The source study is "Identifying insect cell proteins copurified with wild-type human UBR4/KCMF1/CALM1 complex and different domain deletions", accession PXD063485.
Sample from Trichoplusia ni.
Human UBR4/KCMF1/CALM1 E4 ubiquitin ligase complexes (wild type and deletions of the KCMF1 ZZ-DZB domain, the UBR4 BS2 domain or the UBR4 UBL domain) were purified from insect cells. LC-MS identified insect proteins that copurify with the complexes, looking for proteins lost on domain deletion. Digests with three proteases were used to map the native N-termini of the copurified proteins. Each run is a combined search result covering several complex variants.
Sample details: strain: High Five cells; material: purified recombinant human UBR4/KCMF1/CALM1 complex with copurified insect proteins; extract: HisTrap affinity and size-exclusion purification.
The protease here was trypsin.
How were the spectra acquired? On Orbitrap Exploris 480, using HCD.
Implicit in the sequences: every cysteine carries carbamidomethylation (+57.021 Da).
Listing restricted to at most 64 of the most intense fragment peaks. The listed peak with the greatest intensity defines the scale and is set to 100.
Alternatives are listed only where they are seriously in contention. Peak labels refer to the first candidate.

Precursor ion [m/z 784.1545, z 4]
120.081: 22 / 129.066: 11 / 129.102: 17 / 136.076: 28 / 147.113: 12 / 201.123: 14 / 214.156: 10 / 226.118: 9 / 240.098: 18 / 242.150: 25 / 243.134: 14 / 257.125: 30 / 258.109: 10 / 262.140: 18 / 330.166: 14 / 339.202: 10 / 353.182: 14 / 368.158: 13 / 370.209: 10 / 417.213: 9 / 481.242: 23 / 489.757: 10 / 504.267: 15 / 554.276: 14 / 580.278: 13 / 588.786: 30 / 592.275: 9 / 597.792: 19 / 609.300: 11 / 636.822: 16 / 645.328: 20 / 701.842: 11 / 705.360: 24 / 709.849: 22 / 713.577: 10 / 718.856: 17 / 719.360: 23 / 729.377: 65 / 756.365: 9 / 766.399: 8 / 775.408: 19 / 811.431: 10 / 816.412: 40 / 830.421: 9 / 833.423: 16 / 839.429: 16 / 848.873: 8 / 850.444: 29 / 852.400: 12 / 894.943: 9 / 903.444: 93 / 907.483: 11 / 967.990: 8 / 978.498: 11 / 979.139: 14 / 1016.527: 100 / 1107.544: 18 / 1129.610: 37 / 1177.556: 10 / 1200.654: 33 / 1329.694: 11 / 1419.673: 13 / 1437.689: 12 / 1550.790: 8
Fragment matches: y1-H2O (129.102) | y1 (147.113) | int(SL) (201.123) | a2 (214.156) | int(PQ) (226.118) | int(QE-H2O) (240.098) | b2 (242.150) | int(EL) (243.134) | int(QQ) (257.125) | int(QE) (258.109) | y2 (262.140) | int(ESL) (330.166) | int(PQL) (339.202) | b6-NH3(2+) (353.182) | int(THE) (368.158) | int(LQQ) (370.209) | b7-NH3(2+) (417.213) | b8-NH3(2+) (481.242) | b8(2+) (489.757) | y4 (504.267) | b9(2+) (554.276) | b10-H2O(2+) (588.786) | b5-NH3 (592.275) | b10(2+) (597.792) | b5 (609.300) | b11-H2O(2+) (645.328) | b6-NH3 (705.360) | b12-H2O(2+) (709.849) | b12(2+) (718.856) | b12(2+)+i (719.360) | y6 (729.377) | b13-H2O(2+) (766.399) | y7 (816.412) | b14-H2O(2+) (830.421) | b7-NH3 (833.423) | b14(2+) (839.429) | b7 (850.444) | b15-NH3(2+) (894.943) | y8 (903.444) | b8 (978.498) | y9 (1016.527) | b9 (1107.544) | y10 (1129.610) | b10-NH3 (1177.556) | y11 (1200.654) | b12-NH3 (1419.673)
Candidate peptides:
#1 QLTHELQQESLELQQQAIISSPQLEDK 0.99
PTMs: none | Calculated mass: 3132.5939 Da | Precursor error: -1.6 ppm | Cleavages seen: 17 of 26 | Species: Trichoplusia ni | Observed mass: 3132.589 Da | Order taken from the database: Q1-L2, T3-E5, L6-Q7, L11-E12, L13-Q14, P22-Q23, L24-E25